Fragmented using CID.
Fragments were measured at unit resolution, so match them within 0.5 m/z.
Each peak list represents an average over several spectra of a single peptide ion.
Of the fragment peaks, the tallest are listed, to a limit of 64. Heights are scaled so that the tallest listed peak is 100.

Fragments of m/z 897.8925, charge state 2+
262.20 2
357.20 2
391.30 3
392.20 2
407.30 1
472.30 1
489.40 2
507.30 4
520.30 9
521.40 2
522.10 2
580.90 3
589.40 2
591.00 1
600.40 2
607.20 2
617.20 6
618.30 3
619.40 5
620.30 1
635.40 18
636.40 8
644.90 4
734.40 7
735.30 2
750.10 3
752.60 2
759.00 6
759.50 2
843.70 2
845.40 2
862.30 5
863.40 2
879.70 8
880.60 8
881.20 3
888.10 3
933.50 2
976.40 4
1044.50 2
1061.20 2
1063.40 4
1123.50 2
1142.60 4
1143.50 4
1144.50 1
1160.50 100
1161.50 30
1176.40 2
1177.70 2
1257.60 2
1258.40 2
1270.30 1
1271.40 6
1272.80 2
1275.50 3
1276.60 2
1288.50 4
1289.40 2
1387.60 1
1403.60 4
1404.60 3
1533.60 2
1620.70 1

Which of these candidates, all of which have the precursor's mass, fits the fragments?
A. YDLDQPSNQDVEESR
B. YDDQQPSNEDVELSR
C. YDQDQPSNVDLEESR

A, i.e. YDLDQPSNQDVEESR. Matched b and y ion counts: 23 for A, 5 for B and 10 for C.

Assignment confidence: very high
Interpreted peaks: y2 = 262.20; y3 = 391.30; b4 = 507.30; y4 = 520.30; y4 isotope = 521.40; y10^2+ = 580.90; b5-H2O = 617.20; y5 = 619.40; y5 isotope = 620.30; b5 = 635.40; b5 isotope = 636.40; y11^2+ = 644.90; y6 = 734.40; y6 isotope = 735.30; y13^2+ = 759.00; y7 = 862.30; y7 isotope = 863.40; y8 = 976.40; y9 = 1063.40; y10-H2O = 1142.60; y10-NH3 = 1143.50; y10-NH3 isotope = 1144.50; y10 = 1160.50; y10 isotope = 1161.50; b10 = 1176.40; b11-NH3 = 1258.40; y11-NH3 = 1271.40; b11 = 1275.50; b11 isotope = 1276.60; y11 = 1288.50; y11 isotope = 1289.40; y12 = 1403.60; b13 = 1533.60; b14 = 1620.70